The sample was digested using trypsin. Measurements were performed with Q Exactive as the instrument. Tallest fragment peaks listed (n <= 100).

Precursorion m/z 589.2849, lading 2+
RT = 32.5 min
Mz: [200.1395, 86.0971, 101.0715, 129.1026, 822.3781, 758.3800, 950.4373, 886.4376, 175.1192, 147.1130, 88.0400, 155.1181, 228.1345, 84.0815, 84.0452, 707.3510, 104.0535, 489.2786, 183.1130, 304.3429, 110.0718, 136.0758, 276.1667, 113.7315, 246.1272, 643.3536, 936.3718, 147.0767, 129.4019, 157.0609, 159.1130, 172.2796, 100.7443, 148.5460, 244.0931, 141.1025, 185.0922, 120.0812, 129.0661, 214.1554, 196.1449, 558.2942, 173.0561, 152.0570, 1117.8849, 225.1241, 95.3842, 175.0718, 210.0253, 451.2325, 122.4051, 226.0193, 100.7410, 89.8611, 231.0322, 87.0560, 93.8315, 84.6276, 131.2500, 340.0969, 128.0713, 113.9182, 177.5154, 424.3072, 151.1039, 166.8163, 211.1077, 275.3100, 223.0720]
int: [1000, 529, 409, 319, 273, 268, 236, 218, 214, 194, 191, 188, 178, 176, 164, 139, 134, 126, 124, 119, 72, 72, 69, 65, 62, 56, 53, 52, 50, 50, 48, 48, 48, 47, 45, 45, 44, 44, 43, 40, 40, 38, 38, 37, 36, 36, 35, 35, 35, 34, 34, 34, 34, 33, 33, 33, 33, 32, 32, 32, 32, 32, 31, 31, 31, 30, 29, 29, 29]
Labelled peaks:
  200.1395 a2
  86.0971 Imm-L/I
  101.0715 Imm-Q
  822.3781 y7
  758.3800 y7-CH4SO
  950.4373 y8
  886.4376 y8-CH4SO
  175.1192 y1
  88.0400 Imm-D
  228.1345 b2
  84.0452 Imm-Q-NH3
  707.3510 y6
  104.0535 Imm-M
  489.2786 y4
  276.1667 y2
  643.3536 y6-CH4SO
  244.0931 int QD
  87.0560 a1
  211.1077 b2-NH3
Proposed peptide: NLQDAM[Oxidation]NVTR 99%
Modified residues: oxidation on M6
Error: -0.4 ppm
Matched intensity: 60%
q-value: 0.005
Neutral mass: 1176.555 Da